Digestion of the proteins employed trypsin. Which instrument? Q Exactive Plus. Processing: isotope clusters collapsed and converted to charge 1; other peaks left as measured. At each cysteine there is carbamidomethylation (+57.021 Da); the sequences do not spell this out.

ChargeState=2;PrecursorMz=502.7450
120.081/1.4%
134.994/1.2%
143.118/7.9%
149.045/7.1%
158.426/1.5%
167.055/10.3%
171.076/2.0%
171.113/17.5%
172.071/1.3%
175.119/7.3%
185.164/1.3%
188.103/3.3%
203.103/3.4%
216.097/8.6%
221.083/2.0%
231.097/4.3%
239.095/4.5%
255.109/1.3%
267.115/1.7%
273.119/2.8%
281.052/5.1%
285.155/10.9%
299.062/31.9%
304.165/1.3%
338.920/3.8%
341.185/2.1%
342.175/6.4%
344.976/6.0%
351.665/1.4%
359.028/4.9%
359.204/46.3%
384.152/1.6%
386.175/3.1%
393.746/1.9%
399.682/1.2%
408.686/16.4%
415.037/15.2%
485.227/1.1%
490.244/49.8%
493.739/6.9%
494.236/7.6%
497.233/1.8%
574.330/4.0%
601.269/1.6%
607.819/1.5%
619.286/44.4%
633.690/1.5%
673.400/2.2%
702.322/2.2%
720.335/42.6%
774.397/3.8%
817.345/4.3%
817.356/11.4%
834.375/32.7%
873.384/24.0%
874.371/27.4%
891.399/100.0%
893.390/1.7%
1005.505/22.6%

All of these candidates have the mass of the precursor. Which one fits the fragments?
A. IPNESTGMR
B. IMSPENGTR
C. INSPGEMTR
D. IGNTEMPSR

IGNTEMPSR, option D. Count the b and y ions that match: 2 for A, 2 for B, 2 for C and 9 for D.

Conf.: very high, 99%
Peak identities: 891.399 y8, 490.244 y4, 359.204 y3, 619.286 y5, 720.335 y6, 834.375 y7, 874.371 y8-NH3, 873.384 y8-H2O, 171.113 b2, 408.686 y7-H2O^2, 817.356 y7-NH3, 285.155 b3, 216.097 int. NT, 143.118 a2, 494.236 prec-NH3^2, 175.119 y1, 493.739 prec-H2O^2, 342.175 y3-NH3, 231.097 int. TE, 203.103 int. TE-CO, 188.103 int. NT-CO, 273.119 int. GNT, 702.322 y6-H2O, 497.233 b5-H2O, 351.665 y6-H2O^2, 255.109 int. GNT-H2O, 172.071 int. GN